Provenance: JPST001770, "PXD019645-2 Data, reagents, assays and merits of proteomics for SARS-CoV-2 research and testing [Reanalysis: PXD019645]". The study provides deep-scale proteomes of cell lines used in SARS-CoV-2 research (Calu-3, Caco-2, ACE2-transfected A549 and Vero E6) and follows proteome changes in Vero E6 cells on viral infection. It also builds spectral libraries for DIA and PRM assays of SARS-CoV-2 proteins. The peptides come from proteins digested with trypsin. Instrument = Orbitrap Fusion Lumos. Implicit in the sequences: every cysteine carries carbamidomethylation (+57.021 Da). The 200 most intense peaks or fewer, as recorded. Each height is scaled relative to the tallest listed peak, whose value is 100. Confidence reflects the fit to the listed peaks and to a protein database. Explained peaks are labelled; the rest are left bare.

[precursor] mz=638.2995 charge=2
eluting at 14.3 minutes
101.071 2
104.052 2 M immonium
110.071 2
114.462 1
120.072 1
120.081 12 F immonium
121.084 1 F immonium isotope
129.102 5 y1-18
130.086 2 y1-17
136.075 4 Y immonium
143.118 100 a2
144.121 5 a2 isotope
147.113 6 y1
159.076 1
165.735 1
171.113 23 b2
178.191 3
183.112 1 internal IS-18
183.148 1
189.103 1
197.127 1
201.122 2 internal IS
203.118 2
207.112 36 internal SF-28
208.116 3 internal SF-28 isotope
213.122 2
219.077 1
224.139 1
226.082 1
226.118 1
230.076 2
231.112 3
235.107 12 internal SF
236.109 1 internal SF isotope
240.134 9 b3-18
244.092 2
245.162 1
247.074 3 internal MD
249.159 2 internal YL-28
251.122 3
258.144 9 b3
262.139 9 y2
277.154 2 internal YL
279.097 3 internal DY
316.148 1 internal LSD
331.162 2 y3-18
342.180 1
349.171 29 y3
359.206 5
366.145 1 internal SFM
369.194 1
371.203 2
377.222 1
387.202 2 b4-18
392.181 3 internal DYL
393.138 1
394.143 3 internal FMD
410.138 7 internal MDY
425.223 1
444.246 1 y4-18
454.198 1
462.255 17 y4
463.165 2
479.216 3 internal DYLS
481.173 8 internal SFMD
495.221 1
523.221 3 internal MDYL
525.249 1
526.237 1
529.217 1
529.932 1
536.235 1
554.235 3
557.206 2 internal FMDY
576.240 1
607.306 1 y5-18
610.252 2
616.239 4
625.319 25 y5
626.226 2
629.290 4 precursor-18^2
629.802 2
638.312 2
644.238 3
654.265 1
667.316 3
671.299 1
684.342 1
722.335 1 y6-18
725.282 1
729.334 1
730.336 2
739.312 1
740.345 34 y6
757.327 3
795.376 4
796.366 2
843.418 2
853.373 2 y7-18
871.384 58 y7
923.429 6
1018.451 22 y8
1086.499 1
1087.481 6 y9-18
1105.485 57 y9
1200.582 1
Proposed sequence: GISFMDYLSDK
Probability correct: 99%
Other contenders: none close
Modifications: none
Mass error: -0.7 ppm
Cleavages seen: 9 of 10
Measured neutral mass: 1274.584 Da
Residues whose order the peaks leave open: G1-I2